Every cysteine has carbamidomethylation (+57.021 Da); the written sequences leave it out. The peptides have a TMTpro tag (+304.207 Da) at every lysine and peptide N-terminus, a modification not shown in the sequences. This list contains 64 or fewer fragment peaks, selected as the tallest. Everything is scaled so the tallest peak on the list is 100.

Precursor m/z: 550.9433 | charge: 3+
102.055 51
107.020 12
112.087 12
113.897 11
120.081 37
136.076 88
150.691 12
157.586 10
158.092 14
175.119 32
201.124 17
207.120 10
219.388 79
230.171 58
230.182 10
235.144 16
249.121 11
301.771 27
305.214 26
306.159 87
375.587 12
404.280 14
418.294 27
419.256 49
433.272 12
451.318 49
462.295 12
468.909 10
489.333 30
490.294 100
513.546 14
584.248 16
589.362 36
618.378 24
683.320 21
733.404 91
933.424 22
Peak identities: y1 +R at 175.119; y2 +M at 306.159; y4 +YD at 584.248; y5 +V at 683.320; b1 +N at 419.256; b2 +A at 490.294; b3 +V at 589.362; y1-NH3 at 158.092; a2 at 462.295; immonium E at 102.055; immonium R-NH3 at 112.087; immonium Y at 136.076; intact tag at 305.214
Top hit: NAVESYVYDMR
Estimated confidence: 99%
Chemical formula: C66[13C]7H112N16[15N]2O23S
Monoisotopic mass: 1649.8044 Da
Mass error: +2.2 ppm
Matched intensity: 47%
Backbone bonds with an ion: 7 of 10
Precursor neutral mass: 1649.808 Da
Residues the ladder does not order: E4-Y6, Y8-D9

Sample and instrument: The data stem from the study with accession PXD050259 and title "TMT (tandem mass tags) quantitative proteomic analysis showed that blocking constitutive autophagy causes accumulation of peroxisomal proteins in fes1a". organism=Arabidopsis thaliana. Conditions of this sample: material: seedlings; medium: MS solid medium. The sample was digested using trypsin. For these measurements the instrument was Q Exactive HF and fragmentation was done by HCD.